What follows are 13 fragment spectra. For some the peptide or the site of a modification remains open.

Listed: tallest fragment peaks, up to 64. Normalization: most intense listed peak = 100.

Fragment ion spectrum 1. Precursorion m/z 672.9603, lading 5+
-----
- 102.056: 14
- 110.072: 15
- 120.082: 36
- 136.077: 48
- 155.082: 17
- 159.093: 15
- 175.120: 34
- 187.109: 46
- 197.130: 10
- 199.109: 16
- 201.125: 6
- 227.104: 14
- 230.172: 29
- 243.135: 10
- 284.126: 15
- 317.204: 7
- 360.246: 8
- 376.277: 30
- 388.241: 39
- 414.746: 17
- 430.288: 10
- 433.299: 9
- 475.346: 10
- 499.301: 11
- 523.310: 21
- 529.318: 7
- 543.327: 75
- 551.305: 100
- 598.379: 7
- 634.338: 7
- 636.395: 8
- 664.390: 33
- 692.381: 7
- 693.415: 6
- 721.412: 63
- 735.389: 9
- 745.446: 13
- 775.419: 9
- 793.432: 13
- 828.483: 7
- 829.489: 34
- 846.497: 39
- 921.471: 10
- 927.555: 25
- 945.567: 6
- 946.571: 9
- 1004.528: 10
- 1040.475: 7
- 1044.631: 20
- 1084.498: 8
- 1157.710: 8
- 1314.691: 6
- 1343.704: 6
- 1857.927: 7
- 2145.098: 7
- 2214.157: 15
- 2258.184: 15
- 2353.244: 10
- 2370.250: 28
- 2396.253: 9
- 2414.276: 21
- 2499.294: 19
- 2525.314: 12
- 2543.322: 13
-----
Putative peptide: (tmt)-SAYLGPEGVLAGVRPGVPLVDSSTIDPATVR + a calcium ion in place of two protons (+37.947 Da) (site open)
Match confidence: 40%
Could also be: other (confidence 60%)
Explained peaks:
immonium E 102.056
immonium Y 136.077
internal-GP 155.082
y1 175.120
internal-VP 197.130
internal-PE-CO 199.109
internal-TV 201.125
internal-PE 227.104
whole tag 230.172
internal-GPE 284.126
b1 317.204
a2 360.246
b2 388.241
a3 523.310
y5 543.327
b3 551.305
a4 636.395
b4 664.390
a5 693.415
b5 721.412
b8 1004.528
y10 1084.498
y21 2145.098
y22 2258.184
y24-H2O 2396.253
y24 2414.276
y25-H2O 2525.314
y25 2543.322

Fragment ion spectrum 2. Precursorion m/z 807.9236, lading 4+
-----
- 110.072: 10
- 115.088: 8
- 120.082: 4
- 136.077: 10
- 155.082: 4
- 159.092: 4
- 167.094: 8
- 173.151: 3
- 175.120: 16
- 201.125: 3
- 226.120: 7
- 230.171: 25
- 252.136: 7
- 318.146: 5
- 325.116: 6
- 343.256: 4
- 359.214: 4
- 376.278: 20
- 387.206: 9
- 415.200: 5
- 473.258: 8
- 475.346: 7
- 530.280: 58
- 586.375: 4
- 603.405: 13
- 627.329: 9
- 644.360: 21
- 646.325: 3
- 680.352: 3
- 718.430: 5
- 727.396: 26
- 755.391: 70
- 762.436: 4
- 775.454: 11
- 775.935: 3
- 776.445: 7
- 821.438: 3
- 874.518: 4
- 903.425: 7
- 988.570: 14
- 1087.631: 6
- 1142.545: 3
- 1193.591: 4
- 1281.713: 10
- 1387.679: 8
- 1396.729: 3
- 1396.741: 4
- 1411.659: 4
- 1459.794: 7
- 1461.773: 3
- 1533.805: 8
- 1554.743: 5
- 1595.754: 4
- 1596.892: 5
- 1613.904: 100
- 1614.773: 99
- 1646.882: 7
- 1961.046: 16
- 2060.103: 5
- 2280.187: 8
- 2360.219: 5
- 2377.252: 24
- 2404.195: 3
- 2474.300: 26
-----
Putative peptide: (tmt)-EGGGPQPPGYVSNLLHDH(cam)VNVGDQVK(tmt)
Match confidence: 90%
Calculated monoisotopic mass: 3227.6729 Da
Explained peaks:
immonium H 110.072
immonium Y 136.077
internal-GP 155.082
internal-PQ 226.120
whole tag 230.171
internal-PPG 252.136
internal-PGY 318.146
b1 359.214
y1 376.278
internal-PPGY 415.200
b3 473.258
y2 475.346
b4 530.280
y3-NH3 586.375
y3 603.405
b5 627.329
y4 718.430
a6 727.396
b6 755.391
y5 775.454
y6 874.518
y7 988.570
y8 1087.631
y9 1281.713
y10 1396.741
y11 1533.805
y12 1646.882
y15 1961.046
y16 2060.103
y18 2280.187
y19-NH3 2360.219
y19 2377.252
y20 2474.300

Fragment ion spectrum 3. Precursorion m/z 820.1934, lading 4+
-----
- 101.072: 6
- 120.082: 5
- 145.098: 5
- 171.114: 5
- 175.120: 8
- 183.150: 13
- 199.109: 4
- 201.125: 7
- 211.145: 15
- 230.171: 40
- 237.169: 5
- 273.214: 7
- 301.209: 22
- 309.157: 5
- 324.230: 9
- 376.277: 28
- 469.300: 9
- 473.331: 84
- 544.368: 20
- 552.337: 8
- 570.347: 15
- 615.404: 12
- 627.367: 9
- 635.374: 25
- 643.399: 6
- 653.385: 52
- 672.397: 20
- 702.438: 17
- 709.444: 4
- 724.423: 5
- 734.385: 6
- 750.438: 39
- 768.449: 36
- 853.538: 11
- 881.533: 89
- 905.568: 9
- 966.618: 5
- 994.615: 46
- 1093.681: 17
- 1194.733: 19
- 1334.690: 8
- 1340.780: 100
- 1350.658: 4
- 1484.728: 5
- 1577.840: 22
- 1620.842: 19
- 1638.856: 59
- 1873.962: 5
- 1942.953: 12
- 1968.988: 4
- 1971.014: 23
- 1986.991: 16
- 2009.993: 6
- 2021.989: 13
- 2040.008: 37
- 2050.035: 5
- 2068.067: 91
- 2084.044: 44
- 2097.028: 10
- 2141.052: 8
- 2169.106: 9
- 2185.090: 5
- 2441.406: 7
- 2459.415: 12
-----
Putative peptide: (tmt)-APATTPLLVTPPGGPTQVPEGAQQSAAPK(tmt), carrying a calcium ion in place of two protons (+37.947 Da) at an undetermined site
Match confidence: 90%
Explained peaks:
immonium Q 101.072
internal-TP-CO 171.114
internal-PL-CO 183.150
internal-TP 199.109
internal-VT 201.125
internal-PL 211.145
whole tag 230.171
y2²⁺ 237.169
a1 273.214
b1 301.209
internal-PPGG 309.157
internal-PLL 324.230
y1 376.277
b3 469.300
y2 473.331
y3 544.368
b4-H2O 552.337
b4 570.347
y4 615.404
b5-H2O 653.385
y5 702.438
b6-H2O 750.438
b6 768.449
a7 853.538
b7 881.533
a8 966.618
b8 994.615
b9 1093.681
b10 1194.733
y11 1350.658
y18-H2O 1968.988
y18 1986.991
y19 2084.044
y20 2185.090

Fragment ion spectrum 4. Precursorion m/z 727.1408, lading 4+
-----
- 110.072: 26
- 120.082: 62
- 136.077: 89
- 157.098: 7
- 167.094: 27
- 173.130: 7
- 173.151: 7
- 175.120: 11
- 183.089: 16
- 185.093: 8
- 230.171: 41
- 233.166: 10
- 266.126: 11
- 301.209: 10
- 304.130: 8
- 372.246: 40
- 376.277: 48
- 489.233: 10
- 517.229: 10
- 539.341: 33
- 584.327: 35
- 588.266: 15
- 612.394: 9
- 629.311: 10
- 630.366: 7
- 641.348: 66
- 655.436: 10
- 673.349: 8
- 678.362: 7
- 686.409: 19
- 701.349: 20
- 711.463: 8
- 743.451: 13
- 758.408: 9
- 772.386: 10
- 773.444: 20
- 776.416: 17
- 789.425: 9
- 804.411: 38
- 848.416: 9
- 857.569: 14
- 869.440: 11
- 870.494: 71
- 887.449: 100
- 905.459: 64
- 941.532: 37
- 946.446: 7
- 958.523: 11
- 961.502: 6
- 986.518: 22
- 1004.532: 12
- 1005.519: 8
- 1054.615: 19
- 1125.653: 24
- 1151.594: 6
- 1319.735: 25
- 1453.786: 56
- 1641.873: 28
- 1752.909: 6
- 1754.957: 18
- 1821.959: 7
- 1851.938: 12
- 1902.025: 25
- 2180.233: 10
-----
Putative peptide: (tmt)-AAPDGYTVFIGGAHH(cam)AIAPSFYK(tmt)
Match confidence: 85%
Could also be: other (confidence 15%)
Calculated monoisotopic mass: 2904.5328 Da
Explained peaks:
immonium H 110.072
immonium F 120.082
immonium Y 136.077
internal-PS-CO 157.098
internal-PS 185.093
whole tag 230.171
internal-H(cam)A 266.126
b1 301.209
b2 372.246
y1 376.277
y2 539.341
b4 584.327
b5 641.348
y3 686.409
y4 773.444
a6 776.416
b6 804.411
y5 870.494
b7-H2O 887.449
b7 905.459
y6 941.532
b8-H2O 986.518
b8 1004.532
y7 1054.615
y8 1125.653
b9 1151.594
y9 1319.735
y13 1641.873
y14 1754.957
b16 1851.938
y15 1902.025

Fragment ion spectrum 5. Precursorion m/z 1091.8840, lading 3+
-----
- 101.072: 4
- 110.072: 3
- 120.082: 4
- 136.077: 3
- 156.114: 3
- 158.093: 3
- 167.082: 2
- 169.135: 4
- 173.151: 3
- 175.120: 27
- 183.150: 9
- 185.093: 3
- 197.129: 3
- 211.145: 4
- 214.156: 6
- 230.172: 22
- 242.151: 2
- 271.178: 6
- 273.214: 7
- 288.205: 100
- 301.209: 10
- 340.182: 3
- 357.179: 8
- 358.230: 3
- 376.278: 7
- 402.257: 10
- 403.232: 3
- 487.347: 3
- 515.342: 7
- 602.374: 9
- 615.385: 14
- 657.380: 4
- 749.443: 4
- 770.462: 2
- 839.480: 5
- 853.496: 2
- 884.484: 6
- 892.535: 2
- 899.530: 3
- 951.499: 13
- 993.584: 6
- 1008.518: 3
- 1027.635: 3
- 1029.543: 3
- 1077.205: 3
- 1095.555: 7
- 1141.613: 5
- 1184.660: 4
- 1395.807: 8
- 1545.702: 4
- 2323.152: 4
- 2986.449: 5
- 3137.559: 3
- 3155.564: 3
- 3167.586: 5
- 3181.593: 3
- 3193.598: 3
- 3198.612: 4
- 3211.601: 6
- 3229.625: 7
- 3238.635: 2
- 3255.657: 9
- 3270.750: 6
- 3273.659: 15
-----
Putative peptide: (tmt)-ATLSFSDGSPSVELPIYTGTVGPDVIDIR, carrying a calcium ion in place of two protons (+37.947 Da) at an undetermined site
Match confidence: 90%
Explained peaks:
immonium F 120.082
immonium Y 136.077
y1-NH3 158.093
internal-SP-H2O 167.082
y1 175.120
internal-LP-CO 183.150
internal-SP 185.093
internal-LP 211.145
whole tag 230.172
y2-NH3 271.178
a1 273.214
y2 288.205
b1 301.209
b2 402.257
y3 403.232
a3 487.347
b3 515.342
b4 602.374
y5 615.385
b5 749.443
y8 884.484
b7 951.499
b8 1008.518
b9 1095.555
b13 1545.702
y22 2323.152
b27 2986.449
precursor 3273.659

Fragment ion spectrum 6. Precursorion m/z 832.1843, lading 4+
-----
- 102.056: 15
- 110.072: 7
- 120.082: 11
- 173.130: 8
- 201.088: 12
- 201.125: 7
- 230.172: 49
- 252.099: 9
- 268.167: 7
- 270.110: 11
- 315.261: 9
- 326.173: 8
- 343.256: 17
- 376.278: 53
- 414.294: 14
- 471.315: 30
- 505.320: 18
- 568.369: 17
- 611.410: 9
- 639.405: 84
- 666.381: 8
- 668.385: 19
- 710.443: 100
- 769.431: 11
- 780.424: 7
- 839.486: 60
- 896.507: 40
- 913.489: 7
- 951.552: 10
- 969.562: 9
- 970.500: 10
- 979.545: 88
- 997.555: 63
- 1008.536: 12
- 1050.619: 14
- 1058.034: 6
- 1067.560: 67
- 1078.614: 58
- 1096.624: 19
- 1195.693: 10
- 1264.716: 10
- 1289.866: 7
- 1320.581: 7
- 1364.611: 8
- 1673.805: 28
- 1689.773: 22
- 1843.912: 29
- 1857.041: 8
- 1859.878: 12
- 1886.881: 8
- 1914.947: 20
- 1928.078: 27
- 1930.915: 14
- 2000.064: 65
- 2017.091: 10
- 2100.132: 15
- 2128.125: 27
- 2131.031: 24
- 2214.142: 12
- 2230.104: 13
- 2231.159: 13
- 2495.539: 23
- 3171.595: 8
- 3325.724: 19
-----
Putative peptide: (tmt)-LAGPAAEGTVVSLAGLPLDQMPGGSTYEK(tmt) plus a potassium ion in place of a proton (+37.956 Da), site not determined
Match confidence: 90%
Explained peaks:
immonium E 102.056
internal-TV-CO 173.130
internal-AE 201.088
internal-TV 201.125
whole tag 230.172
internal-GLP 268.167
a1 315.261
b1 343.256
y1 376.278
b2 414.294
b3 471.315
y2 505.320
b4 568.369
a5 611.410
b5 639.405
y3 668.385
b6 710.443
y4 769.431
b7 839.486
b8 896.507
y6 913.489
a9 969.562
y7 970.500
b9-H2O 979.545
b9 997.555
y8 1067.560
b10-H2O 1078.614
b10 1096.624
b11 1195.693
b12-H2O 1264.716
y13 1689.773
y15 1859.878
y16 1930.915
b19 2000.064
a20 2100.132
b20 2128.125
y18 2131.031
y19 2230.104
precursor 3325.724

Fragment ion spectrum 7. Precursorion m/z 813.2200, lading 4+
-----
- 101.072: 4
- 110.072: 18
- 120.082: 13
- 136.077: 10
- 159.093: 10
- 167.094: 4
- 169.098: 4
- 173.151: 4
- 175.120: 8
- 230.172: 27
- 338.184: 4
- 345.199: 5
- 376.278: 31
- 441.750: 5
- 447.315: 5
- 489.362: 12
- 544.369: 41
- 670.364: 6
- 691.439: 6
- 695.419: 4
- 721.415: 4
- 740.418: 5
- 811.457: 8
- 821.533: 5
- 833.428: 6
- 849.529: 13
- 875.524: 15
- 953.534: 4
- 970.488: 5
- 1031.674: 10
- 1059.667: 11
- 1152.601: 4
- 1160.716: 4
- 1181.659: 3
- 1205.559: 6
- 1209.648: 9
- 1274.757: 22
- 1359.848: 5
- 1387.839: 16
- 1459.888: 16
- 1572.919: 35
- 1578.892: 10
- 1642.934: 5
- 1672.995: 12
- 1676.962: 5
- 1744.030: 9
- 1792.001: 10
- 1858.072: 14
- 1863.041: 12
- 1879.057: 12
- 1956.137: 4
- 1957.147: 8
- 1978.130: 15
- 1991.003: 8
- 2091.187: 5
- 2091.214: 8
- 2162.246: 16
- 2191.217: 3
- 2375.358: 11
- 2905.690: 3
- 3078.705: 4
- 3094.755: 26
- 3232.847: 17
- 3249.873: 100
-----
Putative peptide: unknown

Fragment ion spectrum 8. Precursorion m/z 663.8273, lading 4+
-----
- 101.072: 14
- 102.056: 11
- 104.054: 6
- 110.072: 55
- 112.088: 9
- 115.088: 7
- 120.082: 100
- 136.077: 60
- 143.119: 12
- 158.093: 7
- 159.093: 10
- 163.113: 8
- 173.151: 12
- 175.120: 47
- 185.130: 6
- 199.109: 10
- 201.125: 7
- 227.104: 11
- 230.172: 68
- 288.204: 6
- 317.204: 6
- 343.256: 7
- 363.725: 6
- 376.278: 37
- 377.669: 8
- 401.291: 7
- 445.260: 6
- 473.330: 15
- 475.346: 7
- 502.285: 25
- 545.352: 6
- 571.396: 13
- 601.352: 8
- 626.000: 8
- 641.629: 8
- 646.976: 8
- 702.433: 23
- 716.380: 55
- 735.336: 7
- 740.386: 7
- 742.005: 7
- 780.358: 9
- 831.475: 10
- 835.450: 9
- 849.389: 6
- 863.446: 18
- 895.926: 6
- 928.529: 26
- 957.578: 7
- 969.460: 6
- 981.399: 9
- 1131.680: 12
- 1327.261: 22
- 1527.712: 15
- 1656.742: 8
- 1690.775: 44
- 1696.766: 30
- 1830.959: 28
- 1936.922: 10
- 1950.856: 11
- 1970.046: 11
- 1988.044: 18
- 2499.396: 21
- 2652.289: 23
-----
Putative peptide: no peptide assigned

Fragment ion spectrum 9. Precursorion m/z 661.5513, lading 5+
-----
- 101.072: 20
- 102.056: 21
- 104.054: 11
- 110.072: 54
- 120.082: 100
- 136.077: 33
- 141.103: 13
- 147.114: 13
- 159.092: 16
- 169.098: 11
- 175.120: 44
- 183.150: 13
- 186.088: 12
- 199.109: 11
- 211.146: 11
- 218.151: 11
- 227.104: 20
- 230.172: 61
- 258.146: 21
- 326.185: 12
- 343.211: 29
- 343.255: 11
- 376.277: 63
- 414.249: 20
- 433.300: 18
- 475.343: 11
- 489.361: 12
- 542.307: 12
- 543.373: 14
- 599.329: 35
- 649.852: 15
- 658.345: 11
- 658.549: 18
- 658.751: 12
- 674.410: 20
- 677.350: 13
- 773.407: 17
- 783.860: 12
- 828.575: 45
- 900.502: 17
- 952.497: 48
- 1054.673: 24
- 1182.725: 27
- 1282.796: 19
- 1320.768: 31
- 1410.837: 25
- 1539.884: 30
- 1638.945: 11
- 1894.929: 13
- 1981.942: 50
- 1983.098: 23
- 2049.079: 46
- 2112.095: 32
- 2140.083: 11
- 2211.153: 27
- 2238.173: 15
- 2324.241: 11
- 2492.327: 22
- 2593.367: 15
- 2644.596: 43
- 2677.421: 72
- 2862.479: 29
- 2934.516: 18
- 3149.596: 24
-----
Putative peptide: none found

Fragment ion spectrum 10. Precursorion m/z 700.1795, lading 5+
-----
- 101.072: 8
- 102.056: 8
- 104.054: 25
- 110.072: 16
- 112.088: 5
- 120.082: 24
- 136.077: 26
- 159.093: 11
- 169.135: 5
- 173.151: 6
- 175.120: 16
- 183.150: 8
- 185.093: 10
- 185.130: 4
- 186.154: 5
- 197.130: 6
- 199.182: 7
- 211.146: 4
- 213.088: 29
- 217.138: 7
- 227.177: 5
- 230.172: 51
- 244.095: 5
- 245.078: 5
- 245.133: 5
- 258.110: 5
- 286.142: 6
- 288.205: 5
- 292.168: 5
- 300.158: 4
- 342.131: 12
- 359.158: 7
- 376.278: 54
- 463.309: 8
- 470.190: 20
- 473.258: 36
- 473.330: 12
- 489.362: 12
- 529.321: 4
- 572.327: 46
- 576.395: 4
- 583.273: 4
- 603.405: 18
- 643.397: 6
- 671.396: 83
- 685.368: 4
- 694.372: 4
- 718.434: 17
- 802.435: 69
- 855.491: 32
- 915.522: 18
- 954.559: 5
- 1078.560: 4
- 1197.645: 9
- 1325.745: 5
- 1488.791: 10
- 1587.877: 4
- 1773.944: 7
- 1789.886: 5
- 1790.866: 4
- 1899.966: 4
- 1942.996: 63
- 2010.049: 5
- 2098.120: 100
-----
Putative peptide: GADVVMILLPDEQIADVYK(tmt)NEVHDNIK(tmt)
Match confidence: 90%
Calculated monoisotopic mass: 3495.8689 Da
Explained peaks:
a2 101.072
immonium E 102.056
immonium M 104.054
immonium H 110.072
immonium Y 136.077
whole tag 230.172
b3 244.095
internal-ADV 286.142
internal-IAD 300.158
internal-PDE 342.131
y1 376.278
internal-PDEQ 470.190
y2 489.362
internal-PDEQI 583.273
y3 603.405
y4 718.434
y5 855.491
y6 954.559
y8 1197.645
b18 1942.996

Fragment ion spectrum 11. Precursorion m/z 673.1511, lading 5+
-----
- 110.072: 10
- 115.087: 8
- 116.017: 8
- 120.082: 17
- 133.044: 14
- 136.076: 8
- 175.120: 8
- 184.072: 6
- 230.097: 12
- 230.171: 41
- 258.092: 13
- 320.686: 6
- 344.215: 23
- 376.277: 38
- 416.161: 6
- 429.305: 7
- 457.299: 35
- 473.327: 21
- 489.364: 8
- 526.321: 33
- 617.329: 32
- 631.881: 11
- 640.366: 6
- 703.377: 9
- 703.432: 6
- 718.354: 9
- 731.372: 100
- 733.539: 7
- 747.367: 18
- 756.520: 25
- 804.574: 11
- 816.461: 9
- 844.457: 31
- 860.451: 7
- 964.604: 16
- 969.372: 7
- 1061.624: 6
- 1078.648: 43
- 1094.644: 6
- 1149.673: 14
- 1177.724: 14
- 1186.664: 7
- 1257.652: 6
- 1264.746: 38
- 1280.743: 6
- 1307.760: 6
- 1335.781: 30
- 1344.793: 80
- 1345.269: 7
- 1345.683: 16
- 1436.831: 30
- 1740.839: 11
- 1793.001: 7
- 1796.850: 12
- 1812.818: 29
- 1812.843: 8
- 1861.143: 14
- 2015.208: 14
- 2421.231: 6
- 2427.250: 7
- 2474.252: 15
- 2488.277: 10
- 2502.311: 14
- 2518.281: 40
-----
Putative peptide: (tmt)-NLC(cam)NIPC(cam)SALLSSDITASVNC(cam)AK(tmt)K(tmt), carrying a potassium ion in place of a proton (+37.956 Da) at an undetermined site
Match confidence: 90%
Explained peaks:
immonium C(cam) 133.044
internal-PC(cam)-CO 230.097
whole tag 230.171
internal-PC(cam) 258.092
b1 344.215
y1 376.277
internal-PC(cam)SA 416.161
a2 429.305
b2 457.299
b3 617.329
a4 703.377
b4 731.372
y2 733.539
y3 804.574
a5 816.461
b5 844.457
y4 964.604
y5-NH3 1061.624
y5 1078.648
y6 1177.724
y7 1264.746
y8 1335.781
y9 1436.831
b14 1812.818
y18 2421.231
y19 2518.281

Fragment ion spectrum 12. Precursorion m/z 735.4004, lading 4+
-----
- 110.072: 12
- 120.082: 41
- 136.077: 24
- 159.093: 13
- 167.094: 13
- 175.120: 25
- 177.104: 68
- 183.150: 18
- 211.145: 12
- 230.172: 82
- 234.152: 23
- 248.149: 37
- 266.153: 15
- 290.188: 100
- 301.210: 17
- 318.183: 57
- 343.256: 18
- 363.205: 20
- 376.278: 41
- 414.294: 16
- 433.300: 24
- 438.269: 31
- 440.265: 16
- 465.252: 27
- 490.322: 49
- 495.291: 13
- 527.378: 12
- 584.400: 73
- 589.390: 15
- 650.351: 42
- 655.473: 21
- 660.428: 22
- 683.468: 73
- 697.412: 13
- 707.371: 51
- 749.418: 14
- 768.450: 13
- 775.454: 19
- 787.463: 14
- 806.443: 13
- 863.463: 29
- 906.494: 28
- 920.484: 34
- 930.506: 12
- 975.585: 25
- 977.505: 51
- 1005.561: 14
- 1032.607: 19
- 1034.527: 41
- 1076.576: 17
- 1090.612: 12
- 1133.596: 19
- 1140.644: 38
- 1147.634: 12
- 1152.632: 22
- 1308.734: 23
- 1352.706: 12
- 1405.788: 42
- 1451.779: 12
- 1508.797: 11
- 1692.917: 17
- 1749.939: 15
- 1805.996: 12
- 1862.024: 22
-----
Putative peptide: (tmt)-AH(cam)PDVNNVLLQVFDDGRLTDGK(tmt)
Match confidence: 70%
Could also be: other (confidence 30%)
Explained peaks:
immonium H 110.072
immonium F 120.082
whole tag 230.172
b2²⁺ 248.149
y3-NH3²⁺ 266.153
b1 301.210
y1 376.278
y2 433.300
b2 495.291
b4 707.371
b5 806.443
b6 920.484
y7 975.585
b7 1034.527
y8 1090.612
b8 1133.596
y10 1352.706
y11 1451.779
y13 1692.917
y14 1805.996

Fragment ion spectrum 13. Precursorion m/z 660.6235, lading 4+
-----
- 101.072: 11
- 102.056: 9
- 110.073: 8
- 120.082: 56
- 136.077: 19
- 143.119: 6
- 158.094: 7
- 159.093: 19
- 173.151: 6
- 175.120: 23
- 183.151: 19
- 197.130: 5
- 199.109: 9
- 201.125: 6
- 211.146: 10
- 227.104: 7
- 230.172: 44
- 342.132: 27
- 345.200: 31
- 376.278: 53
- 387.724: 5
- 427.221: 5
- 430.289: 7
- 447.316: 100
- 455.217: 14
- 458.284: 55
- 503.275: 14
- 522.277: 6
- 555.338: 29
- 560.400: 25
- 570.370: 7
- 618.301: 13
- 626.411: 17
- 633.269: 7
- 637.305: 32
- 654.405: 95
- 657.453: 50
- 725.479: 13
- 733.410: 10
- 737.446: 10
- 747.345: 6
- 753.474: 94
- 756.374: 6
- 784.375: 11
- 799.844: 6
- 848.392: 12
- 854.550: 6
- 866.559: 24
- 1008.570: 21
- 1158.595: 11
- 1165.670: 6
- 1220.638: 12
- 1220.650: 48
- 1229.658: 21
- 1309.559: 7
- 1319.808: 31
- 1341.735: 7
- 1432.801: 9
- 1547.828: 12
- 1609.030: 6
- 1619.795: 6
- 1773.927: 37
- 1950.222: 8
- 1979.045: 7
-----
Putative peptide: (tmt)-DLPVVLPEDLVPDGTGNPLAK(tmt) + a sodium ion in place of a proton (+21.982 Da) (site open)
Match confidence: 90%
Explained peaks:
immonium E 102.056
internal-LP-CO 183.151
internal-PV 197.130
internal-PE-CO 199.109
internal-LP 211.146
internal-PE 227.104
whole tag 230.172
internal-PED 342.132
b1 345.200
y1 376.278
a2 430.289
y2 447.316
internal-LPED 455.217
b2 458.284
b3 555.338
y3 560.400
a4 626.411
b4 654.405
y4 657.453
a5 725.479
b5 753.474
b6 866.559
y10 1220.650
y12 1432.801
y13 1547.828
y15 1773.927

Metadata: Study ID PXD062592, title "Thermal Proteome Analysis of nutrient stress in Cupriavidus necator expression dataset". Species sampled: Cupriavidus necator H16. The proteins had been digested by trypsin. The mass spectrometer used for acquisition was Q Exactive. Processing: isotope clusters collapsed and converted to charge 1; other peaks left as measured.